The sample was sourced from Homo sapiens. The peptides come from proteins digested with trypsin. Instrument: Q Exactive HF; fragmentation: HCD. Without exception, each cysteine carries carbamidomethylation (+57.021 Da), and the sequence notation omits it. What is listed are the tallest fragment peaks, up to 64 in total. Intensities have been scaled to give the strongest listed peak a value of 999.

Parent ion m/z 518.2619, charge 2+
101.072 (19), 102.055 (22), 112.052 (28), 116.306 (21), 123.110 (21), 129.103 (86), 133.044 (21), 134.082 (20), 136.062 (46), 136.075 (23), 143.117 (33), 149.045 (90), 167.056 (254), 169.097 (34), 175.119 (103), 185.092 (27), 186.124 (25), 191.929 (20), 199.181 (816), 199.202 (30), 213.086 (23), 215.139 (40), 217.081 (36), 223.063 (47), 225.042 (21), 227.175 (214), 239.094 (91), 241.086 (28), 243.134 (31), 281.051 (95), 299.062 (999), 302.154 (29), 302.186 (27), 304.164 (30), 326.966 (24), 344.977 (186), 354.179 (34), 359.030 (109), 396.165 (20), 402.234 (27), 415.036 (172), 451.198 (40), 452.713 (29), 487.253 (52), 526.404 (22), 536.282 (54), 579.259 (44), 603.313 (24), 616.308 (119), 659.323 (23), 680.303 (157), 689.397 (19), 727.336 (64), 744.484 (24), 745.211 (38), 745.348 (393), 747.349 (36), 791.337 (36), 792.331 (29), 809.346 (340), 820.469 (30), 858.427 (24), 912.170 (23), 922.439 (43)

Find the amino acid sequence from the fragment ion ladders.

The precursor is at m/z 518.2619, its charge is 2+, and its neutral mass is 1034.509 Da.

y ions read from the C-terminal end; the starting point is water plus a proton (19.018):
y1 175.119: +156.101 = R
y2 304.164: +129.045 = E
y3 451.198: +147.034 = M(+15.99)
y4 579.259: +128.061 = Q
y5 680.303: +101.044 = T
y6 809.346: +129.043 = E
y7 922.439: +113.093 = L/I
Step from the last y ion to MH+: 113.08 = L/I

Peptide matched to the spectrum: LIETQM[Oxidation]ER, computed mass 1034.507 Da. The ladders do not distinguish L from I.

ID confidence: 99%
Peak identities: 101.07 imm Q, 102.06 imm E, 175.12 y1, 199.18 a2, 227.18 b2, 304.16 y2, 396.17 y6-H2O²⁺, 451.20 y3, 452.71 y7-H2O²⁺, 579.26 y4, 616.31 y5-CH4SO, 680.30 y5, 745.35 y6-CH4SO, 791.34 y6-H2O, 792.33 y6-NH3, 809.35 y6, 922.44 y7